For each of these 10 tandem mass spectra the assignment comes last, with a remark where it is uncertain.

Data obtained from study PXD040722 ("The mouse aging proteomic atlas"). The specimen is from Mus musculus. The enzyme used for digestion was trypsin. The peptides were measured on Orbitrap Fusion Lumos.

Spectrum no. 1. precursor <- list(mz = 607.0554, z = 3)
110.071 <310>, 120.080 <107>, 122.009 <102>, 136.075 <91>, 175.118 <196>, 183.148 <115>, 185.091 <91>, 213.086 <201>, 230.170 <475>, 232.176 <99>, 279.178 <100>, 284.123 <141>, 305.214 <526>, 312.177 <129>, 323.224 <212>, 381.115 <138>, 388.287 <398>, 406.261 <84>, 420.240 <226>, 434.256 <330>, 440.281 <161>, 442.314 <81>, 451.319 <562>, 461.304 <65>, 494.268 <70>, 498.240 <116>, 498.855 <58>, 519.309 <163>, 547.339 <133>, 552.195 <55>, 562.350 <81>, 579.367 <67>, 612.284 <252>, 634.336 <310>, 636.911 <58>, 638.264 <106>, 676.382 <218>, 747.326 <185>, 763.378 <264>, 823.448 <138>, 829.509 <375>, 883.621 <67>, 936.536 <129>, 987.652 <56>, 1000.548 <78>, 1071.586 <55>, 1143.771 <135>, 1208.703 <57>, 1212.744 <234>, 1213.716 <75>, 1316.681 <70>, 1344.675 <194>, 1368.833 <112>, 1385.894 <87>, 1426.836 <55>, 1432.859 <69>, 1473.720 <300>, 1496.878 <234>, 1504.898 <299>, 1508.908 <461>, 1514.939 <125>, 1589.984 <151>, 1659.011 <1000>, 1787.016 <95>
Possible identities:
1. [TMTpro]-EIEFLK[TMTpro]K[TMTpro]: likely
2. [TMTpro]-ELEFLK[TMTpro]K[TMTpro]: long shot
These differ only by I and L, which have the same mass.
Marked peaks under the best match:
451.319 → y1
883.621 → y2
442.314 → y2(2+)
498.855 → y3(2+)
1143.771 → y4
636.911 → y5(2+)
1385.894 → y6
434.256 → b1
547.339 → b2
676.382 → b3
823.448 → b4
936.536 → b5
1368.833 → b6
406.261 → a1
120.080 → Imm-F
305.214 → whole tag

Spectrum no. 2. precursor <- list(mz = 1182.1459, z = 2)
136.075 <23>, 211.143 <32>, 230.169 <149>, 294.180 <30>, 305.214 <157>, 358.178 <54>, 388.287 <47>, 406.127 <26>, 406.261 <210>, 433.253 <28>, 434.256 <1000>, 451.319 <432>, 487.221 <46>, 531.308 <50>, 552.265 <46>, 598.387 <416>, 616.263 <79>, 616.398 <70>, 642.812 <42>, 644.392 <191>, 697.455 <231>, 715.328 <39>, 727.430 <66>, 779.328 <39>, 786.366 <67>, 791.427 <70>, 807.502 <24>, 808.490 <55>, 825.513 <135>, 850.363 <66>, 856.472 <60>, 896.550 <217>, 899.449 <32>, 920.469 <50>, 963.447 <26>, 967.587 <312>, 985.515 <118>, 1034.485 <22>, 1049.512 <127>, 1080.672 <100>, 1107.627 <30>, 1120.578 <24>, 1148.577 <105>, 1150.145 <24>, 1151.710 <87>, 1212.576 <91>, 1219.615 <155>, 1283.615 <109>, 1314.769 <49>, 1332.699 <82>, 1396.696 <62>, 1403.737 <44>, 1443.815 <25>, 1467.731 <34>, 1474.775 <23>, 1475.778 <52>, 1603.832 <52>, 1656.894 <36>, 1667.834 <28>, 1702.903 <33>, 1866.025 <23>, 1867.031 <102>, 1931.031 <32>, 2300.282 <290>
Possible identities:
1. [TMTpro]-EPLM[Oxidation]EEYAIAAQVFK[TMTpro]: near certain
Elemental formula: C96[13C]14H173N19[15N]4O31S
Theoretical neutral mass: 2362.2740 Da
Error: +1.4 ppm
Backbone bonds with an ion: 14 of 14
Species: Mus musculus
Marked peaks:
451.319 → y1
598.387 → y2
697.455 → y3
825.513 → y4
896.550 → y5
967.587 → y6
1080.672 → y7
1151.710 → y8
1314.769 → y9
1443.815 → y10
434.256 → b1
531.308 → b2
644.392 → b3
791.427 → b4
920.469 → b5
1049.512 → b6
1212.576 → b7
1283.615 → b8
1396.696 → b9
1467.731 → b10
807.502 → y4-H2O
808.490 → y4-NH3
1866.025 → y14-CH4SO
727.430 → b4-CH4SO
856.472 → b5-CH4SO
985.515 → b6-CH4SO
1148.577 → b7-CH4SO
1219.615 → b8-CH4SO
1332.699 → b9-CH4SO
1403.737 → b10-CH4SO
1474.775 → b11-CH4SO
406.261 → a1
616.398 → a3
1150.145 → parent-CH4SO(2+)
211.143 → internal PL
358.178 → internal PLM[Oxidation]
406.127 → internal M[Oxidation]EE
487.221 → internal PLM[Oxidation]E
616.263 → internal PLM[Oxidation]EE
779.328 → internal PLM[Oxidation]EEY
136.075 → Imm-Y
305.214 → whole tag

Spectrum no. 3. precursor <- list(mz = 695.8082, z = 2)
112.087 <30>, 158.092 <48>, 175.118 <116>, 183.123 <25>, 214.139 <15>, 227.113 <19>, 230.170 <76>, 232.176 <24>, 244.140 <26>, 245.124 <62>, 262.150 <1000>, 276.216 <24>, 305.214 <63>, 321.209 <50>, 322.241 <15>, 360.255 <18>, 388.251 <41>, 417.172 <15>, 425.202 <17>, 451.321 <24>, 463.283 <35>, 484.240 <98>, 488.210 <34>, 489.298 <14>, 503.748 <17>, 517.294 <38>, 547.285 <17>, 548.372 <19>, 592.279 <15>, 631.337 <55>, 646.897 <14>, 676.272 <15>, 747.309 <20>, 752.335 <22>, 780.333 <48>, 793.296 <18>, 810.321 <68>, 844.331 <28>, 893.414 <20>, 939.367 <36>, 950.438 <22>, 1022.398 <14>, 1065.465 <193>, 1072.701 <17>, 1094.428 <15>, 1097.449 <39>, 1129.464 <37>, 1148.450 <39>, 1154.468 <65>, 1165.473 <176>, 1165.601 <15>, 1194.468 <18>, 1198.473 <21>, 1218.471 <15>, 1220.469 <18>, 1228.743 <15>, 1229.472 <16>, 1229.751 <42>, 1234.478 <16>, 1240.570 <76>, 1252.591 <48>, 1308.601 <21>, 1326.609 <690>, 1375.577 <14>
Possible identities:
1. [+304.2071]-M[+15.9949]ENC[+45.9877]LGDSR: very likely
Species: Mus musculus
Marked peaks:
175.118 → y1
262.150 → y2
547.285 → y5
810.321 → y7
939.367 → y8
844.331 → b4
1129.464 → b7
158.092 → y1-NH3
244.140 → y2-H2O
245.124 → y2-NH3
417.172 → y4-NH3
793.296 → y7-NH3
517.294 → b2-CH4SO
631.337 → b3-CH4SO
780.333 → b4-CH4SO
893.414 → b5-CH4SO
950.438 → b6-CH4SO
1065.465 → b7-CH4SO
1198.473 → b8-H2O
112.087 → Imm-R-NH3
305.214 → whole tag

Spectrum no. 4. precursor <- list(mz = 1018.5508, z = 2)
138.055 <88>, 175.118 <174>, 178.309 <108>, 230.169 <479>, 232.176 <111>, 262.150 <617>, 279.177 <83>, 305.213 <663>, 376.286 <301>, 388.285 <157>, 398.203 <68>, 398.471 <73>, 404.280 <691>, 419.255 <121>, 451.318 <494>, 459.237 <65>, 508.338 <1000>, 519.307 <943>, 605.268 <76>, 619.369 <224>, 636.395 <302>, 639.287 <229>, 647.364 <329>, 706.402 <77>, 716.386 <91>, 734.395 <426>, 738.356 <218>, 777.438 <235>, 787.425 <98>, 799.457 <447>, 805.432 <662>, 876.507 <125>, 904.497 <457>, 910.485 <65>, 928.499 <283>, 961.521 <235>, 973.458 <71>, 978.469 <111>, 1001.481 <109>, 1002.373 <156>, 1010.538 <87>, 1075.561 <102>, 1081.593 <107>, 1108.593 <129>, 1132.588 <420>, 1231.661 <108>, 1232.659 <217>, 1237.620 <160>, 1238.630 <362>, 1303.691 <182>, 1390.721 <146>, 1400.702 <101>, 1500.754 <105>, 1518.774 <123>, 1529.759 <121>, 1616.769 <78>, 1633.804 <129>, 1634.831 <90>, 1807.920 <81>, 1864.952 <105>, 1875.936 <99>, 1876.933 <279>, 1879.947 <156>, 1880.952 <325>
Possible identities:
1. [TMTpro]-VDQSAVGFEYQGK[TMTpro]: near certain
Elemental formula: C79[13C]14H144N18[15N]4O28
Theoretical neutral mass: 2035.0872 Da
Error: -0.1 ppm
Backbone bonds with an ion: 12 of 12
Species: Mus musculus
Marked peaks:
451.318 → y1
508.338 → y2
636.395 → y3
799.457 → y4
928.499 → y5
1075.561 → y6
1132.588 → y7
1231.661 → y8
404.280 → b1
519.307 → b2
647.364 → b3
734.395 → b4
805.432 → b5
904.497 → b6
961.521 → b7
1108.593 → b8
1237.620 → b9
1400.702 → b10
910.485 → y5-H2O
1500.754 → y11-NH3
716.386 → b4-H2O
787.425 → b5-H2O
376.286 → a1
619.369 → a3
706.402 → a4
777.438 → a5
876.507 → a6
305.213 → whole tag

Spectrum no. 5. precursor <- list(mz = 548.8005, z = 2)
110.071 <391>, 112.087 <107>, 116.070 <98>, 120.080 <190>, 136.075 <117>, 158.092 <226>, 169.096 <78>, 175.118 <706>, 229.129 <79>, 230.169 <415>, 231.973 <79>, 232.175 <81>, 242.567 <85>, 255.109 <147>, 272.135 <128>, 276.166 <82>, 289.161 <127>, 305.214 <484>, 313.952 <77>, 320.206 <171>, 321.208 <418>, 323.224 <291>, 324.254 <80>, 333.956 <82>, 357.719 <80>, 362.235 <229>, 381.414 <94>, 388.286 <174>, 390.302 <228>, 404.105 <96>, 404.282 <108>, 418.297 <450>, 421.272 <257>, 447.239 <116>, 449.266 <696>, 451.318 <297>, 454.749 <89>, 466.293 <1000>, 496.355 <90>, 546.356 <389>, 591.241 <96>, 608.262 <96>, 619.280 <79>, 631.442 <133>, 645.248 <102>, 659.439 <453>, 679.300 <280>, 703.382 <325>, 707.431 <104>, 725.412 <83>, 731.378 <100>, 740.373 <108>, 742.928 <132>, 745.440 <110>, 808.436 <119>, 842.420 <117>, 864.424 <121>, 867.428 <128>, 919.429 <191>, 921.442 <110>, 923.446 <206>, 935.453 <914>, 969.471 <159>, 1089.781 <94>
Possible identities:
1. [+304.2071]-IAGLC[+45.9877]NR: very likely
Marked peaks:
175.118 → y1
289.161 → y2
608.262 → y5
679.300 → y6
418.297 → b1
546.356 → b3
659.439 → b4
808.436 → b5
158.092 → y1-NH3
272.135 → y2-NH3
591.241 → y5-NH3
390.302 → a1
631.442 → a4
112.087 → Imm-R-NH3
305.214 → whole tag

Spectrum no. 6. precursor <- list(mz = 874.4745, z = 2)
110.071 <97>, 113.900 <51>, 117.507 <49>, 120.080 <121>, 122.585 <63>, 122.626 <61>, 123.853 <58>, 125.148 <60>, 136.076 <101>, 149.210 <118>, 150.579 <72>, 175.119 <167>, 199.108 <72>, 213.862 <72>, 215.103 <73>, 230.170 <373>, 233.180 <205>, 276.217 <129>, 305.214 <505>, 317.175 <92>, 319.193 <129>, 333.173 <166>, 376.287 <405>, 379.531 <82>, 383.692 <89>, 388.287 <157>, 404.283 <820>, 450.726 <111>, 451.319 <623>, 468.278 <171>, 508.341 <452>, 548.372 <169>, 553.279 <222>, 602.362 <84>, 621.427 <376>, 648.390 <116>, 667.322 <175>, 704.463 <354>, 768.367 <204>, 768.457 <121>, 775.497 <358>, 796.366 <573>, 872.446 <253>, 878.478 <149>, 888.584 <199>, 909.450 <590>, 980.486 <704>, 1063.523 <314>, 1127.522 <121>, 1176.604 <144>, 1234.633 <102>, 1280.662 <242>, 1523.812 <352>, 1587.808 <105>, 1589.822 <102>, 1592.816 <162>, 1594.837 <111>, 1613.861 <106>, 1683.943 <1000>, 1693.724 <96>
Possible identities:
1. [+304.2071]-VC[+45.9877]NELAM[+15.9949]LGK[+304.2071]: very likely
Species: Mus musculus
Marked peaks:
451.319 → y1
508.341 → y2
621.427 → y3
768.457 → y4
404.283 → b1
553.279 → b2
667.322 → b3
796.366 → b4
909.450 → b5
980.486 → b6
1127.522 → b7
704.463 → y4-CH4SO
775.497 → y5-CH4SO
888.584 → y6-CH4SO
468.278 → y6-NH3(2+)
1280.662 → y9-CH4SO
1063.523 → b7-CH4SO
1176.604 → b8-CH4SO
376.287 → a1
768.367 → a4
305.214 → whole tag

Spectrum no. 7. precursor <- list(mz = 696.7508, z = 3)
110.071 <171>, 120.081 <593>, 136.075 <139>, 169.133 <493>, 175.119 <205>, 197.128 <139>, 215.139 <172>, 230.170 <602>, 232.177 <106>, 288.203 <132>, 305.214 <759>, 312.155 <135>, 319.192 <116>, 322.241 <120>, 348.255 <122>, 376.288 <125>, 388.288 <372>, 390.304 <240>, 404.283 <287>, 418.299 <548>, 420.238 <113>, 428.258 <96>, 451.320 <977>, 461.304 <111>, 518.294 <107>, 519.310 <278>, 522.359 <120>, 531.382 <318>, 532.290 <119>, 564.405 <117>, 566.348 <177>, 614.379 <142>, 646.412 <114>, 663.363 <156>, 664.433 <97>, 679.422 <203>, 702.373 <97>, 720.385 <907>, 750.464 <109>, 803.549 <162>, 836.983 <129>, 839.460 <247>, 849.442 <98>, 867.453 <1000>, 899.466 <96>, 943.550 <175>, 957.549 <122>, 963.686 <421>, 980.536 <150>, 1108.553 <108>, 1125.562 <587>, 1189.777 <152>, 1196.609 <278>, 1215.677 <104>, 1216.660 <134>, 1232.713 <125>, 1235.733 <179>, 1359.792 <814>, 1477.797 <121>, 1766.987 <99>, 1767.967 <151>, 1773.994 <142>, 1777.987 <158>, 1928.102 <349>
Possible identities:
1. [+304.2071]-LLK[+304.2071]PEC[+45.9877]ALDK[+304.2071]: very likely
Species: Mus musculus
Marked peaks:
451.320 → y1
566.348 → y2
750.464 → y4
899.466 → y5
1125.562 → y7
418.299 → b1
531.382 → b2
963.686 → b3
1189.777 → b5
522.359 → b4-NH3(2+)
390.304 → a1
305.214 → whole tag

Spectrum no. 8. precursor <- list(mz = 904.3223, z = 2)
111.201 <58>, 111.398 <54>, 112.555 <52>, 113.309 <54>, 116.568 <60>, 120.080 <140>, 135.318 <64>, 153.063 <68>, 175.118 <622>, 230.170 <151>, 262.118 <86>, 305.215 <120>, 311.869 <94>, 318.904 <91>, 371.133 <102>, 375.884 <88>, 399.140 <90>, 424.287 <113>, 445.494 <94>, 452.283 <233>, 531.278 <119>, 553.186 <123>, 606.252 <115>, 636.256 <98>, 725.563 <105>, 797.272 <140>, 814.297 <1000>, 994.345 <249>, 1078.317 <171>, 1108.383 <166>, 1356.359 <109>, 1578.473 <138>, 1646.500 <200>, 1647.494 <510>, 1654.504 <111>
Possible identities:
1. [+304.2071]-FC[+45.9877]EC[+45.9877]DNFNC[+45.9877]DR: very likely
Species: Mus musculus
Marked peaks:
175.118 → y1
553.186 → y4
814.297 → y6
1078.317 → y8
1356.359 → y10
452.283 → b1
994.345 → b5
1108.383 → b6
797.272 → y6-NH3
399.140 → y6-NH3(2+)
424.287 → a1
262.118 → internal NF
120.080 → Imm-F
305.215 → whole tag

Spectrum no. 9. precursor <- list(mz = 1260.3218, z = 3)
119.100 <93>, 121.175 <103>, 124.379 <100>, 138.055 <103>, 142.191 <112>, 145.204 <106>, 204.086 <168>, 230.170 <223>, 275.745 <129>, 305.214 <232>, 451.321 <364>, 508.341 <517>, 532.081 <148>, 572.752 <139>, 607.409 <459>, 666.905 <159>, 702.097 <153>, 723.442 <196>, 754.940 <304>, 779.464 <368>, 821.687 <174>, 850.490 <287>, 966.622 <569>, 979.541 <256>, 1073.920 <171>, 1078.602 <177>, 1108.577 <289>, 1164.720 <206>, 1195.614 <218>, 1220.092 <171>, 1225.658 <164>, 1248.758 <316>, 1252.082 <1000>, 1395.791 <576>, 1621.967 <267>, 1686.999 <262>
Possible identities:
1. [TMTpro]-TK[TMTpro]QPANM[Oxidation]ILETGQESETTSEEAGDVGK[TMTpro]: near certain
Elemental formula: C140[13C]21H267N35[15N]6O59S
Theoretical neutral mass: 3777.9400 Da
Error: +0.9 ppm
Backbone bonds with an ion: 13 of 26
Species: Mus musculus
Marked peaks:
451.321 → y1
508.341 → y2
607.409 → y3
779.464 → y5
850.490 → y6
979.541 → y7
1108.577 → y8
1195.614 → y9
966.622 → b3
1248.758 → b6
1395.791 → b7
754.940 → b8(2+)
1621.967 → b9
1686.999 → b10-CH4SO
305.214 → whole tag

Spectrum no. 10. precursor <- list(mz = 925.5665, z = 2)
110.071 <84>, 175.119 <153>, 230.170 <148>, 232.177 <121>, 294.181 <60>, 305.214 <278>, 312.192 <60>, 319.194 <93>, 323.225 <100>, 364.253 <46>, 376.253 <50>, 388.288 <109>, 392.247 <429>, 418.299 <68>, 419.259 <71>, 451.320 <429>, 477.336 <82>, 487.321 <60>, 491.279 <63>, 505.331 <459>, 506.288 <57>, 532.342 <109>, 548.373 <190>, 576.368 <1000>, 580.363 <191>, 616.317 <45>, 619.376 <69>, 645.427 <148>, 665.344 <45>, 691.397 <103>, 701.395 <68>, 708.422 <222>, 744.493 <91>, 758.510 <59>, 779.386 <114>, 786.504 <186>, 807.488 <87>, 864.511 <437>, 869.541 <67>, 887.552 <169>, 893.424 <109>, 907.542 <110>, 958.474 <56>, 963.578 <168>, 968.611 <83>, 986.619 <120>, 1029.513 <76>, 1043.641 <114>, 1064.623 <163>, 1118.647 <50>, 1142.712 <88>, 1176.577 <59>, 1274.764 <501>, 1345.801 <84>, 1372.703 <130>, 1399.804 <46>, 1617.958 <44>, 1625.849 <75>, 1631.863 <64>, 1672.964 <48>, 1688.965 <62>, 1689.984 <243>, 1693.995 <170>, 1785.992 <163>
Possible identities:
1. [TMTpro]-SLAPLTVGVQEK[TMTpro]: near certain
Elemental formula: C71[13C]14H146N16[15N]4O24
Theoretical neutral mass: 1849.1170 Da
Error: +0.8 ppm
Backbone bonds with an ion: 10 of 11
Species: Mus musculus
Marked peaks:
451.320 → y1
580.363 → y2
708.422 → y3
807.488 → y4
864.511 → y5
963.578 → y6
1064.623 → y7
1274.764 → y9
1345.801 → y10
392.247 → b1
505.331 → b2
576.368 → b3
786.504 → b5
887.552 → b6
986.619 → b7
1043.641 → b8
1142.712 → b9
1399.804 → b11
691.397 → y3-NH3
487.321 → b2-H2O
869.541 → b6-H2O
968.611 → b7-H2O
364.253 → a1
477.336 → a2
548.373 → a3
758.510 → a5
294.181 → internal PLT-H2O
312.192 → internal PLT
305.214 → whole tag